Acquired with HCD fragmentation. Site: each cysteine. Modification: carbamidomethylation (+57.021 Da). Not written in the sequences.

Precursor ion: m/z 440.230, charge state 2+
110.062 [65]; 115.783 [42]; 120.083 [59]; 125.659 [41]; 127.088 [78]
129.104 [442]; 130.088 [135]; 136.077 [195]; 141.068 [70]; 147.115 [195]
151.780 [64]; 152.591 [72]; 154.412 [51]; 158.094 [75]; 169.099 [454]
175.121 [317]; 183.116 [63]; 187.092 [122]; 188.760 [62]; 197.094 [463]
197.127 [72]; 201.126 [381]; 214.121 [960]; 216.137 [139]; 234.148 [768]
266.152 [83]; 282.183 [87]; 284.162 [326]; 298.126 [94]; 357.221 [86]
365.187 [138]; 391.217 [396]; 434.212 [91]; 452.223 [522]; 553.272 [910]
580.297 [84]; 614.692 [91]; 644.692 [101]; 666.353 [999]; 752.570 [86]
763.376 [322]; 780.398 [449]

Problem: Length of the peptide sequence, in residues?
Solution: Residue count: 8.

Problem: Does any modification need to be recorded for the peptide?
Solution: No modifications to list.

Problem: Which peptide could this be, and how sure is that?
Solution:
- VNLTSMSK (90%)

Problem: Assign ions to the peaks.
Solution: 147.115 (y1), 234.148 (y2), 365.187 (y3), 452.223 (y4), 553.272 (y5), 666.353 (y6), 780.398 (y7), 214.121 (b2), 129.104 (y1-H2O), 130.088 (y1-NH3), 216.137 (y2-H2O), 434.212 (y4-H2O), 763.376 (y7-NH3), 197.094 (b2-NH3)